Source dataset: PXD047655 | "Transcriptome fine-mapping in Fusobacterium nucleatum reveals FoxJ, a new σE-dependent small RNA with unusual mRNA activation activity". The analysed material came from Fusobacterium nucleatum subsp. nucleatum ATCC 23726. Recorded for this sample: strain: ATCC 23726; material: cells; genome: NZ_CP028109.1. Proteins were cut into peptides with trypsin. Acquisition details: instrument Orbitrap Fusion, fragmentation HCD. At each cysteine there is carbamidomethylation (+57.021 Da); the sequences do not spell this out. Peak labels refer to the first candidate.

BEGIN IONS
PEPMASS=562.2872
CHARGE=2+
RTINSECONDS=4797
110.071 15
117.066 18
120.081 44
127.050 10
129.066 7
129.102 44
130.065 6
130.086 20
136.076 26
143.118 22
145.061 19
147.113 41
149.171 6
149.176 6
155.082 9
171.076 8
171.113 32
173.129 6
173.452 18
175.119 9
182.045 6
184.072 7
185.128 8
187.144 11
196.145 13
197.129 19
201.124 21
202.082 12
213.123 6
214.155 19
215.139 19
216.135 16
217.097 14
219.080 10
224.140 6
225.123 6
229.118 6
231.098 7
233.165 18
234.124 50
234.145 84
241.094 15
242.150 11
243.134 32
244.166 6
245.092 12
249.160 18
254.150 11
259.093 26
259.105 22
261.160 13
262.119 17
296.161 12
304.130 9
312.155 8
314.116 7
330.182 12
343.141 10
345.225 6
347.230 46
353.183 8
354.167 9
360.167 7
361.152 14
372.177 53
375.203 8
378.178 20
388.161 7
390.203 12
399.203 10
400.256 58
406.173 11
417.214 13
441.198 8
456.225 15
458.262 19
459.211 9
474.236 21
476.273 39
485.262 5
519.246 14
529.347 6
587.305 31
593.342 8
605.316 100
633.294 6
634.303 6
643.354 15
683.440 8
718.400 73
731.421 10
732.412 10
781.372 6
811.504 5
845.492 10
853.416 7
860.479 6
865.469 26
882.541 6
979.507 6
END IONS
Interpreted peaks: 147.113 = y1, 234.145 = y2, 347.230 = y3, 476.273 = y4, 605.316 = y5, 718.400 = y6, 865.469 = y7, 979.507 = y8, 145.061 = b2, 259.105 = b3, 406.173 = b4, 129.102 = y1-18, 130.086 = y1-17, 216.135 = y2-18, 458.262 = y4-18, 587.305 = y5-18, 127.050 = b2-18, 241.094 = b3-18, 388.161 = b4-18, 117.066 = a2, 378.178 = a4, 354.167 = internal-IEE-18, 372.177 = internal-IEE, 375.203 = internal-NFI, 390.203 = internal-FIE, 459.211 = internal-EELS, 485.262 = internal-IEEL, 519.246 = internal-FIEE, 120.081 = imm(F)
Peptide: GSNFIEELSK (confidence 0.99)
Mods: none
Calculated monoisotopic mass: 1122.5557 Da
Intensity explained: 48%
Source protein: Heavy metal translocating P-type ATPase (HMPREF0397_1123, D5RD38)
Protein's organism: Fusobacterium nucleatum
Neutral mass: 1122.560 Da
Stretches of unproven order: G1-S2